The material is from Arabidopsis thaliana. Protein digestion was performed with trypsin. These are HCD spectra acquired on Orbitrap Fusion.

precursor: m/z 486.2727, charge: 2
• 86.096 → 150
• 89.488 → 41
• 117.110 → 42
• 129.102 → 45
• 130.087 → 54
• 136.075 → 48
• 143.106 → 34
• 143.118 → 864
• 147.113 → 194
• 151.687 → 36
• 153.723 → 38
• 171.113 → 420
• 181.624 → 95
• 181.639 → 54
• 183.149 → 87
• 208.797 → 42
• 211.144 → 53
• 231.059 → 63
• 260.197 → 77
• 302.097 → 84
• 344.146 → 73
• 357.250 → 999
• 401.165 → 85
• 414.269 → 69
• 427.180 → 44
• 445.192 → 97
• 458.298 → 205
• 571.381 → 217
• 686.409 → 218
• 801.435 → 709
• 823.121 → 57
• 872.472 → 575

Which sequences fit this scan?
VADDITPLK - 0.99

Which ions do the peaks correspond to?
ion	m/z
y1	147.113
y2	260.197
y3	357.250
y4	458.298
y5	571.381
y6	686.409
y7	801.435
y8	872.472
b2	171.113
b4	401.165
y1-H2O	129.102
y1-NH3	130.087
a2	143.118
internal-PL-CO	183.149
internal-PL	211.144
internal-DD	231.059
internal-ADD	302.097
internal-DDI	344.146
internal-DDIT	445.192
imm L/I	86.096